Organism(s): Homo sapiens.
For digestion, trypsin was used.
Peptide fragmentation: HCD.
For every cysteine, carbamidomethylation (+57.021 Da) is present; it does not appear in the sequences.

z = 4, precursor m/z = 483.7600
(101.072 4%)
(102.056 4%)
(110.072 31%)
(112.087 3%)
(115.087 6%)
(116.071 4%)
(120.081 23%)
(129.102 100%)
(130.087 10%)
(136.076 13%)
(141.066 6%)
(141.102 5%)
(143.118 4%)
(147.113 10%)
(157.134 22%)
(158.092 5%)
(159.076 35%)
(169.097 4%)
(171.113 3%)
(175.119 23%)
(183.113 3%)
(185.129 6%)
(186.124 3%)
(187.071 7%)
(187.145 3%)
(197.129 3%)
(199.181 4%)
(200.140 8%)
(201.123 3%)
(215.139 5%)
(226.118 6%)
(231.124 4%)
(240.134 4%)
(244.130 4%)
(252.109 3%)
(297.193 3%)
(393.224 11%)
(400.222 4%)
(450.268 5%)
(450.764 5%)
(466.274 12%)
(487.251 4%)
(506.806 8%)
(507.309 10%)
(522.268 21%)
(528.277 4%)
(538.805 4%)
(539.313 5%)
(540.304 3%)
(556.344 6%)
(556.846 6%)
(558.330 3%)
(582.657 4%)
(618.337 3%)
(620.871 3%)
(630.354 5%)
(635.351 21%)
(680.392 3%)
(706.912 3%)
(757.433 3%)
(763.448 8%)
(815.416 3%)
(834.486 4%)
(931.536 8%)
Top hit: DASGN[Deamidated]KVKAEPAKIEAFR (98%)
Formula: C84H138N24O28
Theoretical neutral mass: 1931.0112 Da
Precursor error: -0.2 ppm
Intensity explained: 36%
Cleavages seen: 9 of 17
Observed mass: 1931.011 Da
Residues the ladder does not order: D1-A2, S3-V7, K8-E10, A16-F17
Fragment assignments: 102.056 E immonium | 112.087 R-NH3 immonium | 120.081 F immonium | 158.092 y(1)-NH3 | 159.076 a(2) | 175.119 y(1) | 187.071 b(2) | 297.193 PAK internal | 393.224 y(3) | 400.222 GN[Deamidated]KV internal | 466.274 y(8)++ | 522.268 y(4) | 582.657 y(16)+++ | 630.354 y(11)++ | 635.351 y(5) | 763.448 y(6) | 834.486 y(7) | 931.536 y(8)